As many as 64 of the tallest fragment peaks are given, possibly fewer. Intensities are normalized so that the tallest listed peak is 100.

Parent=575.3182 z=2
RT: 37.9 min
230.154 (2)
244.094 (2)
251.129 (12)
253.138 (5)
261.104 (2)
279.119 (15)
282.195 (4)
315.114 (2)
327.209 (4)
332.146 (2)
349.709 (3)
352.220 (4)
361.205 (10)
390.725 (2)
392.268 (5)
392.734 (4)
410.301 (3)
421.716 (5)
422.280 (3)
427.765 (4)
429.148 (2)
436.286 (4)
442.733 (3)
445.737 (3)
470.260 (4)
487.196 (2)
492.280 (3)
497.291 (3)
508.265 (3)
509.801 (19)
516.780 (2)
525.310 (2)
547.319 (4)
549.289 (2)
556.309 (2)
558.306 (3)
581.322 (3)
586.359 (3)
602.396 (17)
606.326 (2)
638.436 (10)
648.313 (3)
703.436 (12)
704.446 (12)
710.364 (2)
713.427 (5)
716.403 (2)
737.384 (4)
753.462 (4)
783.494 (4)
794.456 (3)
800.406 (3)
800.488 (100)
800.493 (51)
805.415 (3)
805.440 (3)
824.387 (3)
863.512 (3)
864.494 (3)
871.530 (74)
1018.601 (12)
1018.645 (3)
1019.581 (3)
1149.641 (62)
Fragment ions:
mz,ion
361.205,y2 +WR
602.396,y4 +KI
703.436,y5 +T
352.220,y5^2
800.488,y6 +P
871.530,y7 +A
1018.601,y8 +F
509.801,y8^2
279.119,b2 +MF
261.104,b2-18
332.146,b3-18
251.129,a2
1149.641,parent
230.154,int TK
327.209,int PTK
Best hit: MFAPTKIWR
Assignment confidence: 98%
Close rivals: none
PTMs: none
Formula: C55H84N14O11S
Monoisotopic mass: 1148.6165 Da
Precursor mass error: +4.7 ppm
Explained intensity: 61%
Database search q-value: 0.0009
Precursor neutral mass: 1148.622 Da

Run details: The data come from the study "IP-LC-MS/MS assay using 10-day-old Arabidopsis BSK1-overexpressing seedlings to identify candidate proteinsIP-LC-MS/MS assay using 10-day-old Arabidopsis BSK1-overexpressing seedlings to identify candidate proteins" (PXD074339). Source organism: Arabidopsis thaliana. Conditions of this sample: material: seedlings; time: 10 days; extract: anti-GFP immunoprecipitation. The protease here was trypsin. Spectra were recorded on timsTOF Pro using CID fragmentation.